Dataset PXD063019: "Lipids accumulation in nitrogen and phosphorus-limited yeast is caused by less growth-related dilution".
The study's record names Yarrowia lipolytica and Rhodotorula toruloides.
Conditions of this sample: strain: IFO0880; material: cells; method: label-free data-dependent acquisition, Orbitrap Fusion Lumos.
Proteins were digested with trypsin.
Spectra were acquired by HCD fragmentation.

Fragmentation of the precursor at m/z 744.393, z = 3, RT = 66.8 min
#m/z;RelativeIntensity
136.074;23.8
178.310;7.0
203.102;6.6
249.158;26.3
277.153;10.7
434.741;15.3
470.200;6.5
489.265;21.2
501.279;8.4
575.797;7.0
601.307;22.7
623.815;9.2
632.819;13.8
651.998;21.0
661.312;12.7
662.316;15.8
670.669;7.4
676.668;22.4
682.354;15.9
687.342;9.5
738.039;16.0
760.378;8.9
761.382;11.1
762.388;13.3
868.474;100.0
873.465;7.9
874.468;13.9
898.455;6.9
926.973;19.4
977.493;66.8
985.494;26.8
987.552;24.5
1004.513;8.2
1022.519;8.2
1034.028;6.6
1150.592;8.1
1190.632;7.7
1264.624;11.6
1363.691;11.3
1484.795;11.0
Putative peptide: NTIIAHN[+0.9840]GSIQNVPGIPDELK
Certainty: 60%
Not ruled out: N[+0.9840]TIIAHNGSIQNVPGIPDELK, probability 15%
Neutral mass: 2230.157 Da
Matched peaks for the leading candidate:
y8++: 434.741
b11++: 575.797
y5: 601.307
b12-H2O++: 623.815
b12++: 632.819
b13++: 682.354
y8: 868.474
b19-H2O++: 977.493
b10-H2O: 1004.513
b10: 1022.519
b20-H2O++: 1034.028
b11: 1150.592
b12: 1264.624
b13: 1363.691